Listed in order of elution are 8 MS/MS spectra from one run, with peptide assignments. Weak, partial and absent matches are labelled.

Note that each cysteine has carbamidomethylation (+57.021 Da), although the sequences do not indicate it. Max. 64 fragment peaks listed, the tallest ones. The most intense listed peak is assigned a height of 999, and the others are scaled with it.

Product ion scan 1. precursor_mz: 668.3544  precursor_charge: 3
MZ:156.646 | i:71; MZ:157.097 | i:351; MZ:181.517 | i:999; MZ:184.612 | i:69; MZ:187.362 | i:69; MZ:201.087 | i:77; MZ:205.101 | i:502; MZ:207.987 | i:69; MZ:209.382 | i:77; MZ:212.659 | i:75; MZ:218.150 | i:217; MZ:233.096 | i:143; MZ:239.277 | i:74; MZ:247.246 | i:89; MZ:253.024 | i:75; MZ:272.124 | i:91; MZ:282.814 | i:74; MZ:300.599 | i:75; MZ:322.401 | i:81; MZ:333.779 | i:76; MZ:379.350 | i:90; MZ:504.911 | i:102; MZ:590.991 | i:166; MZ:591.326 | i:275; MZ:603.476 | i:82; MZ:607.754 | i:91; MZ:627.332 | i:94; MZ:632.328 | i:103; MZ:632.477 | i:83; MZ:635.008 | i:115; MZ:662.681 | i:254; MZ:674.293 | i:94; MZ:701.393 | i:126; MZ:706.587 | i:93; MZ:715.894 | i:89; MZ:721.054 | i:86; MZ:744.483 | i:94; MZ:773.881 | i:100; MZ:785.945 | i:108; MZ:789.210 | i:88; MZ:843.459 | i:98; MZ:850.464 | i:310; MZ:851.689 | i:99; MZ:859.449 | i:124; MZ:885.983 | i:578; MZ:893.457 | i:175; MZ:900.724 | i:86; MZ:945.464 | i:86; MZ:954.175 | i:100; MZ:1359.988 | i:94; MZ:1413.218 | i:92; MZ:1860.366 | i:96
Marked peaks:
y2 218.150
y6 632.328
y8 859.449
y15++ 785.945
y16++ 850.464
y17++ 885.983
y17+++ 590.991
b2 233.096
b17++ 893.457
a2 205.101
p-NH3+++ 662.681
internal AEA 272.124
y17+++ 13C 591.326
Assignment: TMAEAVKKGVEQVEGVEAK [good, 90%]
Precursor neutral mass: 2002.041 Da

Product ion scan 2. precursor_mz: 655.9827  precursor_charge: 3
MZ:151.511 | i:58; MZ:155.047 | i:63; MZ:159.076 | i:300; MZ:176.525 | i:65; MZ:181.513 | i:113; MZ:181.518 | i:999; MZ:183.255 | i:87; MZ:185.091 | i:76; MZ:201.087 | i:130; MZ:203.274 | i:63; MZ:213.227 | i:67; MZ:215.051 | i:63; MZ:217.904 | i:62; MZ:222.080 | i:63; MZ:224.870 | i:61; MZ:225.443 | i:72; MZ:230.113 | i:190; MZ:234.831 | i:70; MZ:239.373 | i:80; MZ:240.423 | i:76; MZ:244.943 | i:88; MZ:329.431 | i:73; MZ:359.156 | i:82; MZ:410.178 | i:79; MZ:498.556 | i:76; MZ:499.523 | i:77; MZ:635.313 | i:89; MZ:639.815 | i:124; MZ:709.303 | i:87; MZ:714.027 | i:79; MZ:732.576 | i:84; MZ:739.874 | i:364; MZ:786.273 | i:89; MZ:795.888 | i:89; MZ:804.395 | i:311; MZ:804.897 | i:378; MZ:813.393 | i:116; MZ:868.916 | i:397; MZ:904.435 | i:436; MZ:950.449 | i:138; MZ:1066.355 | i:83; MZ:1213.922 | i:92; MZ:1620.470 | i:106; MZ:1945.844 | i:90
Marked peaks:
y7 813.393
y8 950.449
y11++ 639.815
y13++ 739.874
y14++ 804.395
y15++ 868.916
y16++ 904.435
b2 159.076
b3 230.113
b4 359.156
y14-NH3++ 795.888
y14++ 13C 804.897
Assignment: SAAEESLNTLHFATM[Oxidation]ATR [good, 90%]
Precursor neutral mass: 1964.926 Da

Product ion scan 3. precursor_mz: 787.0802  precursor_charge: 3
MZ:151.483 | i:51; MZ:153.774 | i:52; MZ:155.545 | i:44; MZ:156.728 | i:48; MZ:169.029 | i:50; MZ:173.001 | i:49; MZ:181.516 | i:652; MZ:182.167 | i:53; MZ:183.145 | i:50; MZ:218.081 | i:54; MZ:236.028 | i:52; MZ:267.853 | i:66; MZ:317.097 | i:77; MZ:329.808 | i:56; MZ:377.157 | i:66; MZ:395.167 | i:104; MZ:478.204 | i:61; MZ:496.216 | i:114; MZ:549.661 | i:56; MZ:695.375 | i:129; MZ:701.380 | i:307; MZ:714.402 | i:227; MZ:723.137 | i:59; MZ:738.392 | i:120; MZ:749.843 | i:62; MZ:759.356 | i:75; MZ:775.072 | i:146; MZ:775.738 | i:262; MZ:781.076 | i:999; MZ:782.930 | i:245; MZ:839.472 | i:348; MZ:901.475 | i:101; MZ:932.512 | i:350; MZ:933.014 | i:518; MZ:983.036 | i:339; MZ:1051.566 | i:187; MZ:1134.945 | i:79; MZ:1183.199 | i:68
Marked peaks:
y9 901.475
y14++ 714.402
y15++ 782.930
y16++ 839.472
y17++ 932.512
y18++ 983.036
y19++ 1051.566
y19+++ 701.380
b3 395.167
b4 496.216
b3-H2O 377.157
b4-H2O 478.204
p-H2O+++ 781.076
y17++ 13C 933.014
Assignment: EQHTWLHGLLSRPDAATALSR [good, 90%]
Precursor neutral mass: 2358.219 Da

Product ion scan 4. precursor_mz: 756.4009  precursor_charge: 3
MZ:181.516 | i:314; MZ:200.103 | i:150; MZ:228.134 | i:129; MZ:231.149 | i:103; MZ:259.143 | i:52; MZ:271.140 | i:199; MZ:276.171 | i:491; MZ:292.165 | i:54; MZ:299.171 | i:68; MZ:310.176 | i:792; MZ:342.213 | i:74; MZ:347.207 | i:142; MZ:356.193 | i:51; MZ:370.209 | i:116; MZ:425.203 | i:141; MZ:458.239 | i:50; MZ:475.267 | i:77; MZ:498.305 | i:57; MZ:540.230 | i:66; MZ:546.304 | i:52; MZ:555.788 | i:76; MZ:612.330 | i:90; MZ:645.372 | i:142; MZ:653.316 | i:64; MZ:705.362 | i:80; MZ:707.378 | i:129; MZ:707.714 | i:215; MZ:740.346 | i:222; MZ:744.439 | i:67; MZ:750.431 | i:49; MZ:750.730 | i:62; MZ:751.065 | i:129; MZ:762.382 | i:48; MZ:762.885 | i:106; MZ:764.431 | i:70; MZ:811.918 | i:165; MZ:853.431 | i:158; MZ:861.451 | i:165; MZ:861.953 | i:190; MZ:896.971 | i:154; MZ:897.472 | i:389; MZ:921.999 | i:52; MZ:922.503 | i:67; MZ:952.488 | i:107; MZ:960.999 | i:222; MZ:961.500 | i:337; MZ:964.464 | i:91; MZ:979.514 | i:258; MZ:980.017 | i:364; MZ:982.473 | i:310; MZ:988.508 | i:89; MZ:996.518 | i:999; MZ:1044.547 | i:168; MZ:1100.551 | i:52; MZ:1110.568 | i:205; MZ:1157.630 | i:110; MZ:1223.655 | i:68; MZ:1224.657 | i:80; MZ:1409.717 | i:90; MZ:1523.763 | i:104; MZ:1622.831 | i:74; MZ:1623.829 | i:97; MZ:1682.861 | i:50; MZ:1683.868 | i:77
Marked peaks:
y2 310.176
y3 425.203
y4 540.230
y5 653.316
y6 740.346
y7 853.431
y8 982.473
y9 1110.568
y9++ 555.788
y10 1223.655
y10++ 612.330
y12 1409.717
y12++ 705.362
y13 1523.763
y13++ 762.382
y14 1622.831
y14++ 811.918
y15++ 861.451
y16++ 896.971
y17++ 960.999
y18++ 996.518
y19+++ 707.378
b2 276.171
b3 347.207
b4 475.267
b5 546.304
b6 645.372
b7 744.439
b10 1044.547
b11 1157.630
b14++ 764.431
b17++ 921.999
b18++ 979.514
y2-H2O 292.165
y8-H2O 964.464
y17-NH3++ 952.488
b2-NH3 259.143
b4-NH3 458.239
p-NH3+++ 750.730
internal AQ 200.103
internal AQA 271.140
internal QAV 299.171
internal AQAV 370.209
y19+++ 13C 707.714
p-NH3+++ 13C 751.065
y15++ 13C 861.953
b17++ 13C 922.503
y17++ 13C 961.500
b18++ 13C 980.017
y10 13C 1224.657
y14 13C 1623.829
Assignment: FKAQAVVNGEIKEISLDDYK [firm, 99%]
Precursor neutral mass: 2266.181 Da

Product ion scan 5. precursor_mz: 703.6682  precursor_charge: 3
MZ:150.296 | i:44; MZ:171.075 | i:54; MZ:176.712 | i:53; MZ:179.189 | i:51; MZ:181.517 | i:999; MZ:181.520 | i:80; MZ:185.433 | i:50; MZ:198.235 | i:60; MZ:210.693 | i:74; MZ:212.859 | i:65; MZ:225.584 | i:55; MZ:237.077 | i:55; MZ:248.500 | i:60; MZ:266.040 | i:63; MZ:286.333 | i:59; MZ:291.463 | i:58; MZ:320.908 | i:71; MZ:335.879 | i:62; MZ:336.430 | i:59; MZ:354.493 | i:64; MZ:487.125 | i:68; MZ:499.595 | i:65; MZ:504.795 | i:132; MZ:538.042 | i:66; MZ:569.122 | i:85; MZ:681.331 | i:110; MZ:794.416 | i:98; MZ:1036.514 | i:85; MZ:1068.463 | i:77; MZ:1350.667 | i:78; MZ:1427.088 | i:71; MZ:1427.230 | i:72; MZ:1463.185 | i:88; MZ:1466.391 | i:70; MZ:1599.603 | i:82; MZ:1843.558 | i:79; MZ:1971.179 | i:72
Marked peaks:
y6 681.331
y7 794.416
y10 1036.514
Assignment: ELEVEVENMGGQLNAYTGR [tentative, 60%]
Precursor neutral mass: 2107.983 Da

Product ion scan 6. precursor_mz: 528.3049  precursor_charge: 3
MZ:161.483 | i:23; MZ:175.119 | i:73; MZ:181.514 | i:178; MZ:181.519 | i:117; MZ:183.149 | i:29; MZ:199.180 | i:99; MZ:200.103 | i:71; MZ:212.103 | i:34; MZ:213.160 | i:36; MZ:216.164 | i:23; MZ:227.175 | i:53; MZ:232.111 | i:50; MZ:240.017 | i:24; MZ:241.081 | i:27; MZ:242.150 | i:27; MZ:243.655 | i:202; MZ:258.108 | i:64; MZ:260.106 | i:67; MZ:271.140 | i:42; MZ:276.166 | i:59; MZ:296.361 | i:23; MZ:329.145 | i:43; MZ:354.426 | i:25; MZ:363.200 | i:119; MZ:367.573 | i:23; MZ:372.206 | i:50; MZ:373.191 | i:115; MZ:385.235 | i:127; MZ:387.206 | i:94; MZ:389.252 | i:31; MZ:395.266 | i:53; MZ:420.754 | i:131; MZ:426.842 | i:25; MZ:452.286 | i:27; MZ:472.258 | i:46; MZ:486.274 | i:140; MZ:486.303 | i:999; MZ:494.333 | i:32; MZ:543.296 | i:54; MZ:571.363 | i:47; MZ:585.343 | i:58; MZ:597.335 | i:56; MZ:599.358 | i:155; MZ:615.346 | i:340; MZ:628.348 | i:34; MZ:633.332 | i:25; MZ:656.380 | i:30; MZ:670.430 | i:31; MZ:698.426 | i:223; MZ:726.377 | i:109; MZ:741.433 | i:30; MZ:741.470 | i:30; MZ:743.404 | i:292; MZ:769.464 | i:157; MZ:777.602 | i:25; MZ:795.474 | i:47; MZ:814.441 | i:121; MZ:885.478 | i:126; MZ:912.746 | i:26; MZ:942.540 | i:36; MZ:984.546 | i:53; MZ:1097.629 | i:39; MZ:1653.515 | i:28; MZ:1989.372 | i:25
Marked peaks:
y1 175.119
y2 276.166
y3 389.252
y4 486.303
y4++ 243.655
y5 615.346
y6 743.404
y6++ 372.206
y7 814.441
y8 885.478
y9 984.546
y10 1097.629
b2 227.175
b3 387.206
b4 486.274
b5 599.358
b6 698.426
b7 769.464
y5-H2O 597.335
y6-NH3 726.377
y6-H2O++ 363.200
a2 199.180
a5 571.363
a6 670.430
a7 741.470
internal AQ 200.103
internal VL 213.160
internal CV-CO 232.111
internal VAA 242.150
internal QE 258.108
internal CV 260.106
internal AAQ 271.140
internal AQE 329.145
internal LCV 373.191
internal CVLV 472.258
Assignment: LLCVLVAAQEPLTR [firm, 99%]
Precursor neutral mass: 1581.893 Da

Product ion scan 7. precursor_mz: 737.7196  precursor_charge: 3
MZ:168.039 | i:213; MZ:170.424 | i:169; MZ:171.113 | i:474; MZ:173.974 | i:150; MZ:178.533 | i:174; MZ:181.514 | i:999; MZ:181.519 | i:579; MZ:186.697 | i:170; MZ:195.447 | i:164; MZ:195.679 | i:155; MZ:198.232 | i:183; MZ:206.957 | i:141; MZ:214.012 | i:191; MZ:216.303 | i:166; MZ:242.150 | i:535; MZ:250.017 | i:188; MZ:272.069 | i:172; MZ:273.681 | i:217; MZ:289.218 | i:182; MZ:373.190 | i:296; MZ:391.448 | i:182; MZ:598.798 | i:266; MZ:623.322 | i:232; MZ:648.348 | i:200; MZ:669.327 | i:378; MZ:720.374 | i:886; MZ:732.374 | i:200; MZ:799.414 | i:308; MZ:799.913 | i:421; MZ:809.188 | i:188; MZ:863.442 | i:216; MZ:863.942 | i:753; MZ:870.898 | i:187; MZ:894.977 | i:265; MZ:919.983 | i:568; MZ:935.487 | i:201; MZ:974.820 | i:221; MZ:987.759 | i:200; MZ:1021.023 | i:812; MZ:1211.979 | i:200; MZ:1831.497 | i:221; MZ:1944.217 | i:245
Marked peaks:
y5 623.322
y6 720.374
y13++ 799.414
y14++ 863.442
y15++ 919.983
y17++ 1021.023
b2 171.113
b3 242.150
b4 373.190
y13++ 13C 799.913
Assignment: AVAMLQSNRPYFLPPMFTK [good, 90%]
Precursor neutral mass: 2210.137 Da

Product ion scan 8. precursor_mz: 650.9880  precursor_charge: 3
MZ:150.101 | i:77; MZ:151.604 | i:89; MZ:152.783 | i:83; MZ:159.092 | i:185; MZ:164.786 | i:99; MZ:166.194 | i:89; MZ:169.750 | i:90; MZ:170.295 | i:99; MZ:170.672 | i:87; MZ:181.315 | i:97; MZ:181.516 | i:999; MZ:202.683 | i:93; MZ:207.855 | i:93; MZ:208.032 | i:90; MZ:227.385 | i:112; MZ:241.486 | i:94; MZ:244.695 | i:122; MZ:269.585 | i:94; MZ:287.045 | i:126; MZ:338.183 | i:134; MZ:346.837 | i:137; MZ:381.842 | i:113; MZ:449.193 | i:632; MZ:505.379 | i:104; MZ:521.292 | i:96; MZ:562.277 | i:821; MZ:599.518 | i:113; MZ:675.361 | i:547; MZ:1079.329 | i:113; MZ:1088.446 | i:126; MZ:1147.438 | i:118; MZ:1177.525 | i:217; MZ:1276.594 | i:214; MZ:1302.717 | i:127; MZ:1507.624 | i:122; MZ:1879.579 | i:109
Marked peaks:
y4 449.193
y5 562.277
y6 675.361
y6++ 338.183
b12 1177.525
b13 1276.594
W immonium 159.092
Assignment: YGGAAQTLDGGWVLLGCGR [tentative, 60%]
Precursor neutral mass: 1949.942 Da

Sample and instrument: Species sampled: Chlamydomonas reinhardtii. Sample details: strain: CC-4422 (dhc1b-3, mt+); genotype: dhc1b-3 temperature-sensitive dynein-2 heavy chain mutant; material: cilia; treatment: 34 °C for 10 hours, in situ DSSO cross-linking; medium: Tris-acetate-phosphate (TAP); extract: DSSO cross-linked peptides, size exclusion chromatography fraction; fraction: SEC C4. Digested with trypsin. The peptides were measured on Orbitrap Eclipse.